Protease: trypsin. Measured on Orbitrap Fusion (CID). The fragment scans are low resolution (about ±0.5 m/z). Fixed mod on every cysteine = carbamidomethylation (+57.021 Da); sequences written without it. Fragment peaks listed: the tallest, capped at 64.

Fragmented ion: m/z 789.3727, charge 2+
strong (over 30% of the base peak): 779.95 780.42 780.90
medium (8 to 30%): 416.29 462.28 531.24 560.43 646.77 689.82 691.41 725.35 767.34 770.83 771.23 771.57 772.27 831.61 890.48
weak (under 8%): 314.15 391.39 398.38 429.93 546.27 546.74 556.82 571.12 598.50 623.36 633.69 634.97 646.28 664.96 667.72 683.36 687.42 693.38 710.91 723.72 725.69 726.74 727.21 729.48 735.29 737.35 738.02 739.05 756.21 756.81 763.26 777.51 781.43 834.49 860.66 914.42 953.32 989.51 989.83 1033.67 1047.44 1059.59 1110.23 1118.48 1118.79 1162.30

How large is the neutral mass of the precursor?
1576.731 Da; that is (m/z − 1.00728) times 2.

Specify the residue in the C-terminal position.
Lysine, i.e. K.

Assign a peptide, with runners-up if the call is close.
QAMEEETIDDRIK (99%)

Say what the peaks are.
- 314.15: b3-NH3
- 416.29: y3
- 531.24: y4
- 571.12: b5-H2O
- 646.28: y5
- 689.82: y11++
- 725.35: y12++
- 780.42: parent-H2O++
- 914.42: b8-H2O
- 989.51: y8
- 1047.44: b9
- 1118.48: y9
- 1162.30: b10

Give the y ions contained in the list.
y3, y4, y5, y8, y9, y11 and y12.